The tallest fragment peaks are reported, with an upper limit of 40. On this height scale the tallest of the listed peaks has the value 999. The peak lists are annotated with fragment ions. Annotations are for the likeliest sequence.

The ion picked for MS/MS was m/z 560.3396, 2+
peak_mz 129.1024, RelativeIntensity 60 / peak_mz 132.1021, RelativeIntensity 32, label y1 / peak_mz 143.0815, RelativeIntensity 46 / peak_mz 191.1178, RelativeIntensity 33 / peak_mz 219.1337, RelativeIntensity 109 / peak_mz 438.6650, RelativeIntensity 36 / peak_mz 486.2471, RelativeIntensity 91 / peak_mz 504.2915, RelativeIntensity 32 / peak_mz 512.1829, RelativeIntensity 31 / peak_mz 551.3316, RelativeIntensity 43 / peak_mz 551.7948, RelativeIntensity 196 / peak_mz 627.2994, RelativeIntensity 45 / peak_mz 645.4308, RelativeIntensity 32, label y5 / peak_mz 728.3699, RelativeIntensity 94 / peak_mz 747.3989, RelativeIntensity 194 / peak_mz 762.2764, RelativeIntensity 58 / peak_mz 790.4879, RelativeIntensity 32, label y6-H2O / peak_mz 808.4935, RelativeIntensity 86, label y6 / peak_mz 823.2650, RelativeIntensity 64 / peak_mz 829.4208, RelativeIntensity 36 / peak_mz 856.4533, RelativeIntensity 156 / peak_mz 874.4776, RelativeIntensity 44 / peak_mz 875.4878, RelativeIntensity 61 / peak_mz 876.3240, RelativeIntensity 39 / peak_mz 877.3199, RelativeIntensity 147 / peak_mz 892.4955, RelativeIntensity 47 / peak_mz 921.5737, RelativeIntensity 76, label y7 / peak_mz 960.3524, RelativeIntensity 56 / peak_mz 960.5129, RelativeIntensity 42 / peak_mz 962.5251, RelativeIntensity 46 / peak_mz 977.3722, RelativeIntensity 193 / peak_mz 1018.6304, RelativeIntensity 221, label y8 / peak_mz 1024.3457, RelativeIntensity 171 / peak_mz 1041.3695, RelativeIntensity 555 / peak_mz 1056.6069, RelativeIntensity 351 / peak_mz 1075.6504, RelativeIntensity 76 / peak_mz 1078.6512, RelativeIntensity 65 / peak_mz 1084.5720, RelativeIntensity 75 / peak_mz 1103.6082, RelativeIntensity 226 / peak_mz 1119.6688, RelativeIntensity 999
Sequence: TPLYKKKEL
Confidence in the match: 90%
Mods: none | Formula: C53H90N12O14 | Intensity explained: 10% | Bond coverage: 5 of 8 | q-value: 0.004 | From protein: Fibrillin-1 (FBN1, P35555)

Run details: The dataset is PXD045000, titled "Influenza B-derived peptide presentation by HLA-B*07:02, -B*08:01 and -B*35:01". The biological material was derived from Homo sapiens. Sample details: strain: C1R.B*07:02; material: B-lymphoblastoid cells; genotype: transfected with HLA-B*07:02; treatment: uninfected; extract: HLA class I peptides immunopurified with W6/32 antibody; fraction: pool 9. No protease was added before measurement. Spectrometer: Q Exactive.